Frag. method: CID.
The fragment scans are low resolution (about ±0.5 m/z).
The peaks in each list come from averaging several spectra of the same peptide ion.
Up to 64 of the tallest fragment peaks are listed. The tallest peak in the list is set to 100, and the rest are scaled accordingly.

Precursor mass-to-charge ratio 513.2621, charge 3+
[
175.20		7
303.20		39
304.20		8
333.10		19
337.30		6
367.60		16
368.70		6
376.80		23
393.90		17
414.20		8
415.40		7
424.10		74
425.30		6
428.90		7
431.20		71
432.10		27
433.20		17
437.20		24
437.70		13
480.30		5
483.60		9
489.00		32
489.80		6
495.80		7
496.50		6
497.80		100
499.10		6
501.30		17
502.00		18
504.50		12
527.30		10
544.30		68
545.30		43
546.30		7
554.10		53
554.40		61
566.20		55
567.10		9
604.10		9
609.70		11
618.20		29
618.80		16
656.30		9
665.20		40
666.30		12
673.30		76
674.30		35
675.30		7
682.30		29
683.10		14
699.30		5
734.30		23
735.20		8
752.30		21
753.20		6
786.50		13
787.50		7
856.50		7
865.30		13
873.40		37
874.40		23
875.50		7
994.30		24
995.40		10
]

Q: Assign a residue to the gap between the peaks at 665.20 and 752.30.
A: Gap of 87.10 observed, consistent with residue mass 87.03 for serine (S).

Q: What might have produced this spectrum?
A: HGGANEVSLEIQQR, 0.99

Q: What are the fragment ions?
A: [(175.20, "y1"), (303.20, "y2"), (431.20, "y3"), (544.30, "y4"), (673.30, "y5"), (337.30, "y5 2+"), (786.50, "y6"), (393.90, "y6 2+"), (873.40, "y7"), (437.70, "y7 2+"), (566.20, "b6"), (665.20, "b7"), (333.10, "b7 2+"), (752.30, "b8"), (376.80, "b8 2+"), (865.30, "b9"), (994.30, "b10"), (497.80, "b10 2+"), (554.40, "b11 2+"), (618.20, "b12 2+"), (682.30, "b13 2+"), (414.20, "y3-NH3"), (527.30, "y4-NH3"), (656.30, "y5-NH3"), (856.50, "y7-NH3"), (734.30, "b8-H2O"), (367.60, "b8-H2O 2+"), (432.10, "y3 M+1"), (567.10, "b6 M+1"), (666.30, "b7 M+1"), (674.30, "y5 M+1"), (735.20, "b8-H2O M+1"), (753.20, "b8 M+1"), (787.50, "y6 M+1"), (874.40, "y7 M+1"), (995.40, "b10 M+1")]

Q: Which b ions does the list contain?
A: b6, b7, b8, b9, b10, b11, b12 and b13.